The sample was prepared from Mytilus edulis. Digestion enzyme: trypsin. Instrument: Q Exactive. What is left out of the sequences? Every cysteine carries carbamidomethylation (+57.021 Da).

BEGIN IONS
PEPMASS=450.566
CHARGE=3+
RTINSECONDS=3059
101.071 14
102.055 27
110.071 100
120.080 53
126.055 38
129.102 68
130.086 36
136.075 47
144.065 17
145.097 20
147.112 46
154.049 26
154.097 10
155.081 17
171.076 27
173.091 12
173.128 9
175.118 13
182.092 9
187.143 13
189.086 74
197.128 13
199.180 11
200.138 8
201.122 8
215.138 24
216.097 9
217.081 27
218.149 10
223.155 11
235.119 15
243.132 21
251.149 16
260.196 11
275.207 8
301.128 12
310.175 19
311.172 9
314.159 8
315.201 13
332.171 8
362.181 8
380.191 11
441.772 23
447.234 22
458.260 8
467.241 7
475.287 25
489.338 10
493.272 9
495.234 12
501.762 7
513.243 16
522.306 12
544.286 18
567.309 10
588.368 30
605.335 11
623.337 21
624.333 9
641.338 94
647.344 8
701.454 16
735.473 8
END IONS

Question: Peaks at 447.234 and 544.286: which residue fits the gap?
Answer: The interval measures 97.052 and matches proline (P), residue mass 97.053.

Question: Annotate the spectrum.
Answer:
  147.112 y1 +K
  310.175 y2 +Y
  447.234 y3 +H
  544.286 y4 +P
  641.338 y5 +P
  567.309 y9^2
  217.081 b2 +SE
  129.102 y1-H2O
  130.086 y1-NH3
  501.762 y8-H2O^2
  189.086 a2
  332.171 int(HPP)
  362.181 int(ELH-H2O)
  380.191 int(ELH)
  493.272 int(LELH)
  495.234 int(PPHY)
  102.055 Imm-E
  110.071 Imm-H
  136.075 Imm-Y

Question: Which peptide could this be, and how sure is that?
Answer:
* SELELHPPHYK	99%

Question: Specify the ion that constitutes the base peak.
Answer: m/z 110.071 is labelled Imm-H, which refers to the immonium ion of histidine.

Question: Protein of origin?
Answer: CYC1 (MEDL_29731, A0A8S3S9P6), residues 65 to 75.

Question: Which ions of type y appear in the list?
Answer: y1, y2, y3, y4, y5 and y9.